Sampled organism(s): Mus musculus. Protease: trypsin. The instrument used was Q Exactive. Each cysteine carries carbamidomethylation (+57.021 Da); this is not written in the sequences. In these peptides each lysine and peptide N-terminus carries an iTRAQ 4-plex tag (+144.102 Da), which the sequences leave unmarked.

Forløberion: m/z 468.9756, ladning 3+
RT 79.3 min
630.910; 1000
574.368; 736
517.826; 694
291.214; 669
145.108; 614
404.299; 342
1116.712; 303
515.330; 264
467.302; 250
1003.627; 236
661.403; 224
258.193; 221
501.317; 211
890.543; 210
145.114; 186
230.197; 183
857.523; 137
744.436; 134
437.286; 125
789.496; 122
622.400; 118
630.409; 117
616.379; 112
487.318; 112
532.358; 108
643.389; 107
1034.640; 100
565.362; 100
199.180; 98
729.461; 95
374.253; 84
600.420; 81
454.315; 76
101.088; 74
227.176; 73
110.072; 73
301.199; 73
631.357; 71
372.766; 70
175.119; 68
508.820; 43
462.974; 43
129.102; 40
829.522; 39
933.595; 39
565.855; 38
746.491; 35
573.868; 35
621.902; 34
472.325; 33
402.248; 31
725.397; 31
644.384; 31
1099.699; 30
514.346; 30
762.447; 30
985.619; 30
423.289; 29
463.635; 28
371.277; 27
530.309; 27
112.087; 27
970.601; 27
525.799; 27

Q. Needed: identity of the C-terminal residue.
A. Lysine [K].

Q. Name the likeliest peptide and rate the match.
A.
1) LLTKEQLK 99%

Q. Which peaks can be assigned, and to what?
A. intact tag = 145.108, a1 = 230.197, b1 = 258.193, y1 = 291.214, b2 = 371.277, b4^2+ = 372.766, int. TK = 374.253, int. KE = 402.248, y2 = 404.299, b5^2+ = 437.286, b3-H2O = 454.315, precursor-H2O^3+ = 462.974, y5^2+ = 467.302, b3 = 472.325, b6^2+ = 501.317, y6-H2O^2+ = 508.820, y3-H2O = 514.346, y3-NH3 = 515.330, y6^2+ = 517.826, int. KEQ = 530.309, y3 = 532.358, y7-H2O^2+ = 565.362, y7-NH3^2+ = 565.855, y7^2+ = 574.368, int. LTKE = 616.379, int. TKEQ = 631.357, y4-H2O = 643.389, y4 = 661.403, y5 = 933.595, y6 = 1034.640

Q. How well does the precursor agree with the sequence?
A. Computed m/z 468.9765, giving -2.0 ppm error.